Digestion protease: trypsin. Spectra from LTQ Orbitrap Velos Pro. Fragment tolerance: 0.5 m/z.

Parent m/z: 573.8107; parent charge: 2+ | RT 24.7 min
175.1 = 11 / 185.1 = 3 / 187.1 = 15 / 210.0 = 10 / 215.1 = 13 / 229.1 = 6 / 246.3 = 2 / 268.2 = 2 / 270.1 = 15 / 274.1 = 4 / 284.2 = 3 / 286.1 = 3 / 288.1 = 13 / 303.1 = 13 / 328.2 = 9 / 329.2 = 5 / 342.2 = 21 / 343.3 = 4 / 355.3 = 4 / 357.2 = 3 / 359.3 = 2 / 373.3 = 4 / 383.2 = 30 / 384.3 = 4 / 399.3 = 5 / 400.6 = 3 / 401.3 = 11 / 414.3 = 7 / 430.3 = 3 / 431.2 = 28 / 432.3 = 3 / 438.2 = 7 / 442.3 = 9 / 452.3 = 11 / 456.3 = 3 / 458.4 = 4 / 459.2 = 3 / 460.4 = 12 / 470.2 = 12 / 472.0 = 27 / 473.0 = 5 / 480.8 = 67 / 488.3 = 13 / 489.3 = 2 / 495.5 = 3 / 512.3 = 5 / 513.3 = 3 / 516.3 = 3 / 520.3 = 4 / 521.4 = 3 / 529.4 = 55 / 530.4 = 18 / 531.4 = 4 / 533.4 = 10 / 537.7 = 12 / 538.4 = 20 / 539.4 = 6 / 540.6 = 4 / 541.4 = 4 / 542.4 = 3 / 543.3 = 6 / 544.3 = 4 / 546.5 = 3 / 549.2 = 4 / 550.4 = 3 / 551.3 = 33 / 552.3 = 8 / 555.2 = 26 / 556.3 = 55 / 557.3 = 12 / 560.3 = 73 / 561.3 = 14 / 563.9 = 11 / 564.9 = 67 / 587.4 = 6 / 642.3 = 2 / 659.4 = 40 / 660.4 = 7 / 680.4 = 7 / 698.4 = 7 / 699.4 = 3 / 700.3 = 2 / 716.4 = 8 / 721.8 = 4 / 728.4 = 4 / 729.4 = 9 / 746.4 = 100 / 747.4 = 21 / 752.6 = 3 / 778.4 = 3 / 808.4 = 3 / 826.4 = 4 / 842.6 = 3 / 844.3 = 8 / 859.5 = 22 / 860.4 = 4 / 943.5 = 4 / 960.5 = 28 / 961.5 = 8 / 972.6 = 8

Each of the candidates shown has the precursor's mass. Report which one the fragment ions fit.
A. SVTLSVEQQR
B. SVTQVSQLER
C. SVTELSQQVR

Which one? A, SVTLSVEQQR. The number of matched b and y ions is 20 for A, 9 for B and 10 for C.

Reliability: 0.99
Annotation:
- 175.1: y1
- 303.1: y2
- 431.2: y3
- 560.3: y4
- 659.4: y5
- 746.4: y6
- 859.5: y7
- 960.5: y8
- 480.8: y8^2+
- 187.1: b2
- 288.1: b3
- 401.3: b4
- 488.3: b5
- 587.4: b6
- 716.4: b7
- 844.3: b8
- 972.6: b9
- 286.1: y2-NH3
- 642.3: y5-NH3
- 728.4: y6-H2O
- 729.4: y6-NH3
- 270.1: b3-H2O
- 383.2: b4-H2O
- 470.2: b5-H2O
- 698.4: b7-H2O
- 826.4: b8-H2O
- 373.3: a4
- 564.9: prec-H2O^2+
- 384.3: b4-H2O isotope
- 432.3: y3 isotope
- 489.3: b5 isotope
- 561.3: y4 isotope
- 660.4: y5 isotope
- 699.4: b7-H2O isotope
- 747.4: y6 isotope
- 860.4: y7 isotope
- 961.5: y8 isotope